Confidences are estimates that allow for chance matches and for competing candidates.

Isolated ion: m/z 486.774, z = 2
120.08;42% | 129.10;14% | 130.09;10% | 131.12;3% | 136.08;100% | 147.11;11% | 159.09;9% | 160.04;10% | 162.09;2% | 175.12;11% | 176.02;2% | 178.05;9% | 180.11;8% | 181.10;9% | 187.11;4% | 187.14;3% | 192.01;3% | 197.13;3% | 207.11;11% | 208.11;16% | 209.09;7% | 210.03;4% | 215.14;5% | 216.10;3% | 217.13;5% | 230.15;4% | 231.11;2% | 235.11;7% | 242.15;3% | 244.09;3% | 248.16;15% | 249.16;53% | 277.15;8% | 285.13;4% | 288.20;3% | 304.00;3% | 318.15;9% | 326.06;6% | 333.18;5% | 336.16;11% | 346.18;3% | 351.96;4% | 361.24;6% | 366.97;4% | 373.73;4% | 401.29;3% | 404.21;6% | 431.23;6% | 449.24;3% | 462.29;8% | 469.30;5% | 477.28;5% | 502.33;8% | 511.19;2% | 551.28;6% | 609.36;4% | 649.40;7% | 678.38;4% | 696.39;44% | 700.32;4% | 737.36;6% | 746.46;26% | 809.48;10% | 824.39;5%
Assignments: 120.08 imm(F); 129.10 y1-H2O; 130.09 y1-NH3; 136.08 imm(Y); 147.11 y1; 187.14 int(TL-CO); 197.13 int(TL-H2O); 215.14 int(TL); 230.15 y2-H2O; 248.16 y2; 249.16 a2; 277.15 b2; 318.15 int(SFT-H2O); 336.16 int(SFT); 346.18 b3-H2O; 361.24 y3; 449.24 int(LSFT); 462.29 y4; 609.36 y5; 678.38 y6-H2O; 696.39 y6; 809.48 y7
Proposed peptide: YLSFTLTK - very strong
Calculated mass: 971.5328 Da; Intensity explained: 59%; Cleavages seen: 7 of 7; Protein match: NACHT, LRR and PYD domains-containing protein 4 (NLRP4, Q96MN2); Residues: 698-705; Organism: Homo sapiens; Neutral mass: 971.533 Da; Order taken from the database: none
Probable co-eluting peptide: FSWFAGEK [z=2] - 235.11 b2; 333.18 y3; 404.21 y4; 551.28 y5; 737.36 y6; 824.39 y7

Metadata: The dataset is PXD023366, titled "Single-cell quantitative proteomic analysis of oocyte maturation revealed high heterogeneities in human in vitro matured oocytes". The sample derives from Homo sapiens. The peptides result from digestion with trypsin. Spectra were acquired by HCD fragmentation; the instrument was Q Exactive HF.